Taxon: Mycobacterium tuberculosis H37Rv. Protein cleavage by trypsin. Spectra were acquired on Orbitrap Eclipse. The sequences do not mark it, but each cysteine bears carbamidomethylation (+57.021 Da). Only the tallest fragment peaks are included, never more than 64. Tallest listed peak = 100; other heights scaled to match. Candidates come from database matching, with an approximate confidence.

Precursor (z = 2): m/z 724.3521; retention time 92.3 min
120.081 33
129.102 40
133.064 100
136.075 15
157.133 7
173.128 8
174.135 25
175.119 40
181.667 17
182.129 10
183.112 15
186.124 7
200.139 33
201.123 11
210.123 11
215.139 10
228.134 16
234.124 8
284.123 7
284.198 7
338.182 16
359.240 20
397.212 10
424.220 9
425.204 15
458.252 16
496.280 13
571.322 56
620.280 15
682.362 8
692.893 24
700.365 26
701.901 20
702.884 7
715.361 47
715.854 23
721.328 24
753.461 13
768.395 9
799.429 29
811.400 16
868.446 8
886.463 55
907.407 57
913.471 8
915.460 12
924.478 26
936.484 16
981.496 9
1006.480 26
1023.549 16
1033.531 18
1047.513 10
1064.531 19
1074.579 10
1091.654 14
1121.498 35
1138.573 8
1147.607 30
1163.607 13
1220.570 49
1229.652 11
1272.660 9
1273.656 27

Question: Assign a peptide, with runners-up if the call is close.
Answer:
  QVVDVWTGWSDR 99%

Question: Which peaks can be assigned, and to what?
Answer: 175.119 [y(1)] | 620.280 [y(5)] | 721.328 [y(6)] | 907.407 [y(7)] | 1006.480 [y(8)] | 1121.498 [y(9)] | 1220.570 [y(10)] | 228.134 [b(2)] | 210.123 [b(2)-H2O] | 424.220 [b(4)-H2O] | 425.204 [b(4)-NH3] | 811.400 [b(7)-NH3] | 200.139 [a(2)]

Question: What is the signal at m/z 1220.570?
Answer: The peak at m/z 1220.570 is y(10): the last 10 residues (VDVWTGWSDR), charge 1+.